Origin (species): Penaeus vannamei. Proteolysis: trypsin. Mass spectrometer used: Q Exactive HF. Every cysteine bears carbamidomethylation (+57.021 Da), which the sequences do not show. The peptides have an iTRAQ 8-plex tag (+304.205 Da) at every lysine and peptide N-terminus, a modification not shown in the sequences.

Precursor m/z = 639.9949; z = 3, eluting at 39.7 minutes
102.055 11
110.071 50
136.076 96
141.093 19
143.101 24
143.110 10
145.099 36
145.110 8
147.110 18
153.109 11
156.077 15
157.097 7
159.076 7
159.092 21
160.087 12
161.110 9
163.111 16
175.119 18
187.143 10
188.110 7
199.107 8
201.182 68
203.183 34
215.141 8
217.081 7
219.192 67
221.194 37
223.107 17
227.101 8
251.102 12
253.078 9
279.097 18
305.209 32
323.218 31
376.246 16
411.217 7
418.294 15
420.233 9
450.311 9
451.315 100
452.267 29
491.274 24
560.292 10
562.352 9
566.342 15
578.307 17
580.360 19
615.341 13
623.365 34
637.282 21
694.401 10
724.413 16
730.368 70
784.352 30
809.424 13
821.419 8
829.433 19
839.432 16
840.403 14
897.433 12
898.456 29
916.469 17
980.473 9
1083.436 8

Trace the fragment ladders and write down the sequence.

Charge 3+ and m/z 639.9949 put the neutral mass of the precursor at 1916.963 Da.

With water plus a proton (19.018) as the starting point, the y ladder from the C-terminus reads:
y1 451.315: +432.297 = K(+304.21)
y2 566.342: +115.027 = D
y3 623.365: +57.023 = G
y4 724.413: +101.048 = T
y5 839.432: +115.019 = D
Whole peptide (MH+) minus the last y ion: 1078.54 = an unresolved gap

b ions read from the N-terminal end; the starting point is a proton (1.007):
b2 615.341: +614.334 = possibly F + Y, after taking off the terminal +304.21 (order not shown)
b3 730.368: +115.027 = D
b4 829.433: +99.065 = V
b5 916.469: +87.036 = S

From b 916.469, y 839.432 and the neutral mass: 163.08 = Y

Combined: [614.334 Da]DVSYDTGDK. These steps give only the mass of each gap.

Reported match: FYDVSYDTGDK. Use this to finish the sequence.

614.334: [iTRAQ8plex]-FY, 614.337 by calculation
Peptide mass: 1916.962 Da (calculated).

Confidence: 99%
Ion assignments: {"136.076": "imm Y", "305.209": "tag ion", "411.217": "y5-H2O(2+)", "451.315": "y1", "566.342": "y2", "615.341": "b2", "623.365": "y3", "724.413": "y4", "730.368": "b3", "821.419": "y5-H2O", "829.433": "b4", "839.432": "y5", "898.456": "b5-H2O", "916.469": "b5"}